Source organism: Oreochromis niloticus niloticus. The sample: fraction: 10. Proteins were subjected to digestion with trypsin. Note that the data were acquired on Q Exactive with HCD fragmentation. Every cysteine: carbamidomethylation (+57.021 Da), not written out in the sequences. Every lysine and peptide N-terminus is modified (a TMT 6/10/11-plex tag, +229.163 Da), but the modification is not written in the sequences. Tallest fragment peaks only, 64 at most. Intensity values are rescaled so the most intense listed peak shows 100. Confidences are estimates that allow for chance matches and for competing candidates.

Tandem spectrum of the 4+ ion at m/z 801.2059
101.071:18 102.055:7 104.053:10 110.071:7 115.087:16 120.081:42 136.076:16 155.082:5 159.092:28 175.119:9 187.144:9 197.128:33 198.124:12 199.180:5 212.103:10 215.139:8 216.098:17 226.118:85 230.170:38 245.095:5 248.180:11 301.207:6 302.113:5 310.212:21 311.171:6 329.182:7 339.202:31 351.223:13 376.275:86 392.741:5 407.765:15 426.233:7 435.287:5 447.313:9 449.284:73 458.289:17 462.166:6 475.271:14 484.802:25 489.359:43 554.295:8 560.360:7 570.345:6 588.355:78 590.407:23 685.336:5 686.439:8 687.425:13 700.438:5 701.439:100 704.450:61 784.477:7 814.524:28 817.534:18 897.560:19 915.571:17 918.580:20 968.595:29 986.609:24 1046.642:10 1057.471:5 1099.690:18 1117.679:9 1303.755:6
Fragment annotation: 376.275 y(1) +K; 489.359 y(2) +L; 590.407 y(3) +T; 704.450 y(4) +N; 817.534 y(5) +I; 918.580 y(6) +T; 1046.642 y(7) +Q; 1117.679 y(8) +A; 1303.755 y(9) +W; 301.207 b(1) +A; 475.271 b(3) +SS; 588.355 b(4) +I; 701.439 b(5) +L; 814.524 b(6) +L; 915.571 b(7) +T; 986.609 b(8) +A; 1099.690 b(9) +I; 686.439 y(4)-H2O; 687.425 y(4)-NH3; 570.345 b(4)-H2O; 897.560 b(7)-H2O; 968.595 b(8)-H2O; 560.360 a(4); 187.144 int LT-CO; 197.128 int LT-H2O; 198.124 int PQ-CO; 215.139 int LT; 216.098 int SQ; 226.118 int PQ; 302.113 int DW; 311.171 int QIS-H2O; 329.182 int QIS; 339.202 int IPQ; 426.233 int PQIS; 462.166 int SQMD; 554.295 int PQISQ; 685.336 int PQISQM; 101.071 imm. Q; 104.053 imm. M; 159.092 imm. W; 230.170 tag ion
Suggested sequence: ASSILLTAIPQISQMDWAQTINTLK, 99%
Elemental formula: C138[13C]8H243N33[15N]2O42S
Monoisotopic mass: 3200.7885 Da
Mass error: +1.9 ppm
Intensity explained: 75%
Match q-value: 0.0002
Protein: S-methyl-5'-thioadenosine phosphorylase (MTAP, A0A669DRS7)
Position in protein: 269-293
Measured neutral mass: 3200.794 Da
Order not fixed by the main ion series: P10-D16